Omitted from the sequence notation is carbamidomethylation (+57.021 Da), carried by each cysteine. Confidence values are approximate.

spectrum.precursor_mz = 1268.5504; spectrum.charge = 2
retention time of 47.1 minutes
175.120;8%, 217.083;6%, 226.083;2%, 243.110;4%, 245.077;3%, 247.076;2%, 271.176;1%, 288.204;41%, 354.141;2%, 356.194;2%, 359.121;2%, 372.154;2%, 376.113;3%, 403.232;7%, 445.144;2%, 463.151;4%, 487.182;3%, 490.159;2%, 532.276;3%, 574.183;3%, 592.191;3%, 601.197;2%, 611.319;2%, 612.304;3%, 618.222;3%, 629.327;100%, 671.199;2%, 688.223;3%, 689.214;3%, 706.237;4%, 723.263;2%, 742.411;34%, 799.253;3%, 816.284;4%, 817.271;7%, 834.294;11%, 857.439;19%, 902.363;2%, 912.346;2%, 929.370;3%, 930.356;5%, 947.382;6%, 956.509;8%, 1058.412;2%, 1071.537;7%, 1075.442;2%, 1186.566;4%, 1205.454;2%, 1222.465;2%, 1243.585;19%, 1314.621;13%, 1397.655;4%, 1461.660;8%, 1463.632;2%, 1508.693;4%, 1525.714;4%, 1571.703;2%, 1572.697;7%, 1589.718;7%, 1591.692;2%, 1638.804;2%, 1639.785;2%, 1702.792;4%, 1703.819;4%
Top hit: SEMDENQIQM(ox)AGDDVDLPEDLR (confidence 0.99)
Modifications: oxidation on M10
Chemical formula: C101H162N28O44S2
Monoisotopic mass: 2535.0741 Da
Intensity explained: 92%
Cleavages seen: 19 of 21
Protein match: Complexin-4 (CPLX4, Q7Z7G2)
Protein positions: 86-107
Protein's organism: Homo sapiens
Precursor neutral mass: 2535.086 Da
Ions assigned: 175.120: y1, 288.204: y2, 403.232: y3, 532.276: y4, 629.327: y5, 742.411: y6, 857.439: y7, 956.509: y8, 1071.537: y9, 1186.566: y10, 1243.585: y11, 1314.621: y12, 1461.660: y13, 1589.718: y14, 1702.792: y15, 217.083: b2, 463.151: b4, 592.191: b5, 706.237: b6, 834.294: b7, 947.382: b8, 1075.442: b9, 1222.465: b10, 271.176: y2-NH3, 611.319: y5-H2O, 612.304: y5-NH3, 1397.655: y13-CH4SO, 1525.714: y14-CH4SO, 1571.703: y14-H2O, 1572.697: y14-NH3, 1638.804: y15-CH4SO, 445.144: b4-H2O, 574.183: b5-H2O, 688.223: b6-H2O, 689.214: b6-NH3, 816.284: b7-H2O, 817.271: b7-NH3, 929.370: b8-H2O, 930.356: b8-NH3, 1058.412: b9-NH3, 1205.454: b10-NH3, 243.110: internal NQ, 245.077: internal DE, 247.076: internal MD, 354.141: internal ENQ-H2O, 356.194: internal NQI, 359.121: internal DEN, 372.154: internal ENQ, 487.182: internal DENQ, 490.159: internal MDEN

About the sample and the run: The sample was prepared from Homo sapiens. Proteolysis: trypsin. Ion dissociation was performed by HCD.